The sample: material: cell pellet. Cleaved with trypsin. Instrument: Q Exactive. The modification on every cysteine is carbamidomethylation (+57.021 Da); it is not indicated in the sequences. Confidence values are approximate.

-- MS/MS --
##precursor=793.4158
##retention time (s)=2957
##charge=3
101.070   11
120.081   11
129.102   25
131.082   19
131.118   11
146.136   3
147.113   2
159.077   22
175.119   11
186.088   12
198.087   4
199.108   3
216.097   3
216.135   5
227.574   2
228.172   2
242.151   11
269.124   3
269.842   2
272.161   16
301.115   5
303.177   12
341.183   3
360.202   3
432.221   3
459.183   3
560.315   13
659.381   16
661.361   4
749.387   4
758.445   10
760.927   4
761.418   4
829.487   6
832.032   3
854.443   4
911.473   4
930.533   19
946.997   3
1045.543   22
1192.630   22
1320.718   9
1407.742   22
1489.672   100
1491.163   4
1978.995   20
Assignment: SALQSANADLSKFDTAVVKEQR
Chance of being right: 99%
Theoretical neutral mass: 2377.2238 Da | Cleavages seen: 16 of 21 | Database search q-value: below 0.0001 | Measured neutral mass: 2377.226 Da
Interpreted peaks: 101.070 (imm. Q), 120.081 (imm. F), 131.082 (a2), 159.077 (b2), 175.119 (y1), 186.088 (AN internal), 198.087 (QS-18 internal), 216.097 (QS internal), 216.135 (SK internal), 228.172 (VK internal), 242.151 (LQ internal), 272.161 (b3), 301.115 (NAD internal), 303.177 (y2), 432.221 (y3), 560.315 (y4), 659.381 (y5), 758.445 (y6), 760.927 (y13^2), 829.487 (y7), 930.533 (y8), 1045.543 (y9), 1192.630 (y10), 1320.718 (y11), 1407.742 (y12), 1978.995 (y18)